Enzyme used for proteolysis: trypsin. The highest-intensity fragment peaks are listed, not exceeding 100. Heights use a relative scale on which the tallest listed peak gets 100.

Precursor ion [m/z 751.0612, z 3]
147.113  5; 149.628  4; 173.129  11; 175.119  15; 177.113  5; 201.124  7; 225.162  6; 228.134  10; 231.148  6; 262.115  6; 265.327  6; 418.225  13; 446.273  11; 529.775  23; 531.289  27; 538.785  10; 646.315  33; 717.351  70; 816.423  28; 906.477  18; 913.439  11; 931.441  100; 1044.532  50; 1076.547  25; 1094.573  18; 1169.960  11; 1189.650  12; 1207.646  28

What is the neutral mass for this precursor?
Neutral mass = 3 × (m/z − 1.00728) = 2250.162 Da.

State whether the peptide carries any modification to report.
No.

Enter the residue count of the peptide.
Residues: 20.

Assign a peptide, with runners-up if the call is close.
1. KFAVQNFATSLLDVADNLER (99%)

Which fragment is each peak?
173.129 internal SL-CO, 175.119 y1, 201.124 internal SL, 228.134 internal VQ, 418.225 b7²⁺, 446.273 b4, 531.289 y4, 538.785 b10-H2O²⁺, 646.315 y5, 717.351 y6, 816.423 y7, 906.477 b8, 913.439 y8-H2O, 931.441 y8, 1044.532 y9, 1076.547 b10-H2O, 1094.573 b10, 1189.650 b11-H2O, 1207.646 b11

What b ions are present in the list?
b4, b7, b8, b10 and b11.